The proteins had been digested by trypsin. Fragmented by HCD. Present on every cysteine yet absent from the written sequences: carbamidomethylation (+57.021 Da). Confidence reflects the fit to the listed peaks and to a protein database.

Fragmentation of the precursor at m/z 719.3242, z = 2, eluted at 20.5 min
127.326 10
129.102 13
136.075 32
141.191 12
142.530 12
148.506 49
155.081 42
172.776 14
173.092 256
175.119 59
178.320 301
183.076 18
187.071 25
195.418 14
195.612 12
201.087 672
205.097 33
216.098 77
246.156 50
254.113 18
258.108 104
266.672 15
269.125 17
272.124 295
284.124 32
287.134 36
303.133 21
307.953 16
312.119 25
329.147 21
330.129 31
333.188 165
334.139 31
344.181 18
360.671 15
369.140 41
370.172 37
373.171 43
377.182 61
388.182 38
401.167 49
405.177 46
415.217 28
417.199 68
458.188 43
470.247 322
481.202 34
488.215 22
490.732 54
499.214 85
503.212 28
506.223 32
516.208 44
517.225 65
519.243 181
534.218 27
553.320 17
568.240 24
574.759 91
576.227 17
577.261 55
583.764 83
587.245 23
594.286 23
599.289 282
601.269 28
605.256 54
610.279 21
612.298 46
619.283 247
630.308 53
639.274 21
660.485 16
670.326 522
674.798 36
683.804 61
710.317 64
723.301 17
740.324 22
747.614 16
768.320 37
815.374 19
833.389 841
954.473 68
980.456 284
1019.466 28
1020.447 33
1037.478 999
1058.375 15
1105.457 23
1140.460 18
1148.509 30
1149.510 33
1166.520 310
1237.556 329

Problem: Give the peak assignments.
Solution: Imm-Y 136.075 | a2 173.092 | y1 175.119 | b2-H2O 183.076 | int EG 187.071 | b2 201.087 | int GF 205.097 | y2 246.156 | b3-H2O 254.113 | int AEG 258.108 | b3 272.124 | int EAE-H2O 312.119 | int EAE 330.129 | y3 333.188 | int EGF 334.139 | a4 373.171 | b4 401.167 | int AEGF 405.177 | y7 2+ 417.199 | b5 458.188 | y4 470.247 | y8 2+ 490.732 | y9 2+ 519.243 | y10-H2O 2+ 574.759 | a6 577.261 | y10 2+ 583.764 | b6-H2O 587.245 | y5 599.289 | b6 605.256 | y11-H2O 2+ 610.279 | y11 2+ 619.283 | y6 670.326 | y12-H2O 2+ 674.798 | y12 2+ 683.804 | precursor-H2O 2+ 710.317 | a7 740.324 | b7 768.320 | y7-H2O 815.374 | y7 833.389 | y8 980.456 | y9-H2O 1019.466 | y9-NH3 1020.447 | y9 1037.478 | b10 1105.457 | y10-H2O 1148.509 | y10-H2O isotope 1149.510 | y10 1166.520 | y11 1237.556

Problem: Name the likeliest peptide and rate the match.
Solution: AEAEGFYAEHSAR [99%]

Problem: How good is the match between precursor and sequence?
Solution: m/z (calc) = 719.3233; error = +1.2 ppm.